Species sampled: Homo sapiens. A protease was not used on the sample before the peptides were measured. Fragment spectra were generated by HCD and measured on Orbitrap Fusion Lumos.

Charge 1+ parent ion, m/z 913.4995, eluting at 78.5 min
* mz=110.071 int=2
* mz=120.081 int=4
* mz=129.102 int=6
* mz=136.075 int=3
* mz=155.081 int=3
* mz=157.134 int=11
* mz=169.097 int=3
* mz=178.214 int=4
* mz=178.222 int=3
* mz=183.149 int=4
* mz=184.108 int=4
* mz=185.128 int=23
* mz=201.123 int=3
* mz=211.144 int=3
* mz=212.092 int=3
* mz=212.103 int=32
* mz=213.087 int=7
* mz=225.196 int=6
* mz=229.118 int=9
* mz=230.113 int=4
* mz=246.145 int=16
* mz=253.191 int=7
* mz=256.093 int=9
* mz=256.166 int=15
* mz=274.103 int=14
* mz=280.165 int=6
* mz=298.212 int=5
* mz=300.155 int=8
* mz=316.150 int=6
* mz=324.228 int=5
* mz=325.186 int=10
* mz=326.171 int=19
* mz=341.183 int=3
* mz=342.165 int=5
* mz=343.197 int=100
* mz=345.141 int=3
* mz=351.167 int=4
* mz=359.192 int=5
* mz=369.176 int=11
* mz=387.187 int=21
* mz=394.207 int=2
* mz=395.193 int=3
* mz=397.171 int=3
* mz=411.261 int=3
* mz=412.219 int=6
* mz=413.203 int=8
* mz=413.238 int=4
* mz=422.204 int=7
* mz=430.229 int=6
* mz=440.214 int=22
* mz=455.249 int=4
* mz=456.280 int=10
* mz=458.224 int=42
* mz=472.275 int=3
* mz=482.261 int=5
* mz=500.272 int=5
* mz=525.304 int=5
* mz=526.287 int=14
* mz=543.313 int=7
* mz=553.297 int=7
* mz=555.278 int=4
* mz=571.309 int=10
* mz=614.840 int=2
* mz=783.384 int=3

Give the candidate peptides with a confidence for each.
ALASDLPNL - confident, 99%

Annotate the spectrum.
- y2+, 246.145
- y4+, 456.280
- b2+, 185.128
- b3+, 256.166
- b4+, 343.197
- b5+, 458.224
- b6+, 571.309
- b4-H2O+, 325.186
- b5-H2O+, 440.214
- b6-H2O+, 553.297
- a2+, 157.134
- a5+, 430.229
- a6+, 543.313
- internal-LP-CO, 183.149
- internal-PN-CO, 184.108
- internal-DL-CO, 201.123
- internal-LP, 211.144
- internal-PN, 212.103
- internal-DL, 229.118
- internal-ASD-H2O, 256.093
- internal-ASD, 274.103
- internal-SDL, 316.150
- internal-DLP, 326.171
- internal-LASD, 387.187
- internal-SDLP, 413.203

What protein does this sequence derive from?
Stabilin-1 (STAB1, Q9NY15), residues 1805 to 1813.

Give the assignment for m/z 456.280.
The identity of the m/z 456.280 peak is y4+: the last 4 residues (LPNL), charge 1+.